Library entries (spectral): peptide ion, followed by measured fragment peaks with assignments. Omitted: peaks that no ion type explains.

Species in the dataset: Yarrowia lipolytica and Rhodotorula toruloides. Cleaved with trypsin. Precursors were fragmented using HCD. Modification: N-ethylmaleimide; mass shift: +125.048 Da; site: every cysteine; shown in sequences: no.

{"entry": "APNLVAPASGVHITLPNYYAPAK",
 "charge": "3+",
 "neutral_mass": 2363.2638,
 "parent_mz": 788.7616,
 "mz": [110.0707, 136.0751, 141.1015, 147.1123, 169.0964, 200.1389, 212.1024, 228.1340, 283.1397, 297.1919, 315.2025, 325.1868, 327.2026, 368.2290, 386.2399, 396.2240, 412.2177, 424.2554, 467.2971, 478.2661, 495.2927, 538.3350, 557.8037, 566.3299, 609.2663, 614.3463, 664.8702, 694.3718, 765.0823, 783.0869, 815.9343, 851.4486, 890.9738, 899.9778, 923.4610, 926.4902, 935.4958, 976.0270, 977.5372, 985.0293, 990.0215, 1036.5449, 1041.5719, 1098.5934, 1137.5918, 1250.6733, 1387.7329],
 "abundance": [36, 26, 92, 23, 69, 48, 129, 34, 138, 24, 291, 137, 38, 173, 80, 229, 23, 55, 108, 63, 173, 24, 76, 93, 23, 23, 24, 82, 165, 76, 48, 38, 35, 812, 272, 68, 1000, 31, 32, 776, 31, 77, 211, 274, 259, 144, 119],
 "ann": ["imm(H)", "imm(Y)", "a2", "y1", "b2", "y2-H2O", "int(PN)", "int(NL)", "b3", "y3-H2O", "y3", "int(PNL)", "int(NLV)", "y4-H2O", "y4", "b4", "int(PASGV)", "int(PNLV)", "a5", "b5-NH3", "b5", "a6", "b12^2", "b6", "int(PNYYA)", "b13^2", "b14^2", "y12^2", "y22^3", "precursor-NH3^3", "y15^2", "y16^2", "y17-H2O^2", "y17^2", "y8", "y18-H2O^2", "y18^2", "y19-H2O^2", "b11", "y19^2", "b19^2", "y9", "y20^2", "y21^2", "y10", "y11", "y12"]}
P(correct): 99%